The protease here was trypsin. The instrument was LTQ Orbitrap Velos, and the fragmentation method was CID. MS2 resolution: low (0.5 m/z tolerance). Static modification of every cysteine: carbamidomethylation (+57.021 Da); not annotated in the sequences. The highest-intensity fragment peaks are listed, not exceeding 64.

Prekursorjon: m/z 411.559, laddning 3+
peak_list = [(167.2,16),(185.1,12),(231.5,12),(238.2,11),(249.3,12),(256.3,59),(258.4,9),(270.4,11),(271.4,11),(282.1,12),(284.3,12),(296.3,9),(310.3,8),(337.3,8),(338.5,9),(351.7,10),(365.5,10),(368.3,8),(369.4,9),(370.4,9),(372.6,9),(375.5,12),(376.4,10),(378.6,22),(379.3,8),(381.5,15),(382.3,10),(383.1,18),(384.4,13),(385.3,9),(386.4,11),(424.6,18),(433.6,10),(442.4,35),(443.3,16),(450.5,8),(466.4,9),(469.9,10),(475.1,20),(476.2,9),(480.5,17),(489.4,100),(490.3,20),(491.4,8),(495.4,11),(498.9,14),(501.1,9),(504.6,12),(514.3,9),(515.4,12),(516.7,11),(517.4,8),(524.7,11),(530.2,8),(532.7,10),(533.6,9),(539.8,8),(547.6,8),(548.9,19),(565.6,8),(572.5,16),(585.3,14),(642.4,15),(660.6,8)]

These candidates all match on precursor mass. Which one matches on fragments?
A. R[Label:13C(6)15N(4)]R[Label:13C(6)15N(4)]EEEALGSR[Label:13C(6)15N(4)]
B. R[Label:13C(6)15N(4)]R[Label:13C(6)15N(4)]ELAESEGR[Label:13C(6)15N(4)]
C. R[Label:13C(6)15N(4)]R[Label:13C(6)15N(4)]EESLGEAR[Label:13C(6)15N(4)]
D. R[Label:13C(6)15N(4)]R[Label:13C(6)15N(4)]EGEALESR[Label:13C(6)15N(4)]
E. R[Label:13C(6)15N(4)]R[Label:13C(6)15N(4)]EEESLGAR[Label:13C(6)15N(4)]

C = R[Label:13C(6)15N(4)]R[Label:13C(6)15N(4)]EESLGEAR[Label:13C(6)15N(4)]. Ion matches (b and y): 10 for A, 7 for B, 14 for C, 9 for D and 11 for E.

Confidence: 0.99
Assigned peaks: 167.2: y1-H2O or b2^2, 185.1: y1, 256.3: y2, 386.4: y7^2, 442.4: y4, 489.4: b8^2, 642.4: y6